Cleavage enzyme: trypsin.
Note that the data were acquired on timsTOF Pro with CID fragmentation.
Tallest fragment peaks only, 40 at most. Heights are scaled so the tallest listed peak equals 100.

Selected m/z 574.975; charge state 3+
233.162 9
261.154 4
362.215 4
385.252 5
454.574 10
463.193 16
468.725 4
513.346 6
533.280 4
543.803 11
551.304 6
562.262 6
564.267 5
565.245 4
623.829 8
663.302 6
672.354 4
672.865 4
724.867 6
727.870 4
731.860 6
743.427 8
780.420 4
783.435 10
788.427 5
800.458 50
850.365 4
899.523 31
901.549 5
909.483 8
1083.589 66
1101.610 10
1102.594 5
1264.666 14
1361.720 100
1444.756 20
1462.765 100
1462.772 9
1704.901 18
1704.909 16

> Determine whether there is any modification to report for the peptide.
Yes. The peptide carries the following: oxidation on W6.

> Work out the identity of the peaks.
a2 = 233.162, y3 = 385.252, y11 3+ = 454.574, internal-PYW[Oxidation] = 463.193, y4 = 513.346, y9 2+ = 551.304, internal-PYW[Oxidation]V = 562.262, y10-H2O 2+ = 623.829, y11-H2O 2+ = 672.354, y6 = 743.427, y7-NH3 = 783.435, y13 2+ = 788.427, y7 = 800.458, y8 = 899.523, y9-H2O = 1083.589, y9 = 1101.610, y10 = 1264.666, y11 = 1361.720, y12-H2O = 1444.756, y12 = 1462.772

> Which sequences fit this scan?
FITPYW[Oxidation]VGTEKLPR, probable, 90%